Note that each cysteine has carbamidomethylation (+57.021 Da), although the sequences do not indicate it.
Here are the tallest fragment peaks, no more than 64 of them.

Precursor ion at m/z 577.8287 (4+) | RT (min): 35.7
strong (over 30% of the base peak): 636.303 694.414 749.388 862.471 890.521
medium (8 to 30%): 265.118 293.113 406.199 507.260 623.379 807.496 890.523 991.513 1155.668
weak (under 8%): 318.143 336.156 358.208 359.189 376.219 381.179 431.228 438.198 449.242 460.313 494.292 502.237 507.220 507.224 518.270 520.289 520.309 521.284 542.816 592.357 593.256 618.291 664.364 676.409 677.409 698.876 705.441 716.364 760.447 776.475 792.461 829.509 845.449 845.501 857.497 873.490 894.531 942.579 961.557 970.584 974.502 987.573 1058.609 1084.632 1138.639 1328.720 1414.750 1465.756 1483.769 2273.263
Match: VKVQHIANPPADGSSIAYTLVK
Estimated confidence: 99%
Modifications: none
Calculated monoisotopic mass: 2307.2587 Da
Mass error: +11.7 ppm
Intensity explained: 38%
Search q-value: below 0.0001
Measured neutral mass: 2307.286 Da
Residues whose order the peaks leave open: V1-V3, Q4-H5, D12-G13, T19-K22
Fragment matches: y4 = 460.313 | y5 = 623.379 | y6 = 694.414 | y7 = 807.496 | y8 = 894.531 | y19(2+) = 991.513 | b5 = 592.357 | b6 = 705.441 | b7 = 776.475 | b8 = 890.521 | b9 = 987.573 | b9(2+) = 494.292 | b10 = 1084.632 | b10(2+) = 542.816 | b11 = 1155.668 | b13(2+) = 664.364 | b14 = 1414.750 | y6-18 = 676.409 | b8-17 = 873.490 | b11-17 = 1138.639 | b14-18(2+) = 698.876 | b15-18 = 1483.769 | AYT-18 internal = 318.143 | AYT internal = 336.156 | PPAD internal = 381.179 | PPADG internal = 438.198 | IAYT internal = 449.242

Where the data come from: Origin (species): Chryseobacterium nematophagum. Experimental condition: material: culture supernatant (secreted proteins); genotype: wild type; time: overnight culture; extract: TCA precipitation. Proteins were proteolysed with trypsin. Tandem mass spectra were obtained on timsTOF HT.